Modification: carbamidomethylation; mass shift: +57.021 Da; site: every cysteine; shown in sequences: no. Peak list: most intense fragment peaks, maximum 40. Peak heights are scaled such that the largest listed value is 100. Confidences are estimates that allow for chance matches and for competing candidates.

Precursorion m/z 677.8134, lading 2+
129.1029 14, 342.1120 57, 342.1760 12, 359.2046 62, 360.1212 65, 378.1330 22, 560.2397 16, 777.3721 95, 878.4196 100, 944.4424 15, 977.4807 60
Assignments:
342.1760: y3-NH3
359.2046: y3
360.1212: b3-H2O
378.1330: b3
560.2397: b5-H2O
777.3721: y7
878.4196: y8
977.4807: y9
ID: ETM[+15.9949]VTSTTEPSR (0.90)
Modifications: oxidation on M3 | Elemental formula: C53H91N15O24S | Bonds covered: 4 of 11 | From protein: Glucosidase 2 subunit beta (PRKCSH, P14314) | Position in protein: 488-499 | Organism: Homo sapiens | Observed mass: 1353.612 Da | Residues whose order the peaks leave open: E1-M3, S6-E9, P10-R12

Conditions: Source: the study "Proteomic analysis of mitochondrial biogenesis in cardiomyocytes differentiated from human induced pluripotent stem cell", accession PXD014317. The study's record names Homo sapiens and Mus musculus. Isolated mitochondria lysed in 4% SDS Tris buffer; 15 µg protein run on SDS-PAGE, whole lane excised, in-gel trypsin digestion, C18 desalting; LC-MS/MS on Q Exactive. Conditions of this sample: material: iPSC-derived cardiomyocytes; time: day 39 of differentiation; extract: mitochondria-enriched protein extract. Cleaved with trypsin. Instrument = Q Exactive.